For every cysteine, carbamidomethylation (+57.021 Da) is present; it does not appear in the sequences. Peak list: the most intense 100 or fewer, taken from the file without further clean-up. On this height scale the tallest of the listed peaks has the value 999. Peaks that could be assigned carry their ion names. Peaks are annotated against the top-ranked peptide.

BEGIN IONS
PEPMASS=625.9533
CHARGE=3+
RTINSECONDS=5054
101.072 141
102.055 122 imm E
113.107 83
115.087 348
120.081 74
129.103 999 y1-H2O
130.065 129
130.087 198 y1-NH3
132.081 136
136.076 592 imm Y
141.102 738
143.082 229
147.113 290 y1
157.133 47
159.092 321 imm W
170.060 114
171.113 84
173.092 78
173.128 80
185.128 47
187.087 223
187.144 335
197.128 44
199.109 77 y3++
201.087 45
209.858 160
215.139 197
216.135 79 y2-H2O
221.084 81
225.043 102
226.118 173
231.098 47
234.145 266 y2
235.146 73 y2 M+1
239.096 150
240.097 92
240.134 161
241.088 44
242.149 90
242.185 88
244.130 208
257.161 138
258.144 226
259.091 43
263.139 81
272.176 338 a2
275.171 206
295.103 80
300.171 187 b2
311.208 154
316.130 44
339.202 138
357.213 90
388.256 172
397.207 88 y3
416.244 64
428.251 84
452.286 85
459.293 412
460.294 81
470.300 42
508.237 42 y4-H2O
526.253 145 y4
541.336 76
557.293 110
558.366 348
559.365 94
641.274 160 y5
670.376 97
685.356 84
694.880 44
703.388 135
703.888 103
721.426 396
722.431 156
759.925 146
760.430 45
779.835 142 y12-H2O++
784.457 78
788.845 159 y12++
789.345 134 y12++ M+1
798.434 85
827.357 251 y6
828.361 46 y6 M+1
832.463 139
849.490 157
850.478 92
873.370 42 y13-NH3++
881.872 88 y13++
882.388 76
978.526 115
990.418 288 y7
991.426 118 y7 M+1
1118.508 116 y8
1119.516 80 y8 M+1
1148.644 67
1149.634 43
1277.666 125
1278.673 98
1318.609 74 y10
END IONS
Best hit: LWEEAEKYWDEYSK, high, 99%
Molecular formula: C88H118N18O28 | Matched intensity: 36% | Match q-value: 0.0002 | Organism: Clostridioides difficile | Precursor neutral mass: 1874.838 Da | Residues the ladder does not order: A5-E6

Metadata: This sample is of Clostridioides difficile 630 origin. Conditions of this sample: strain: 630; material: spores; extract: total spore proteins, urea 8 M. Digestion enzyme: trypsin. Instrument used: Q Exactive HF. Fragmentation used: HCD.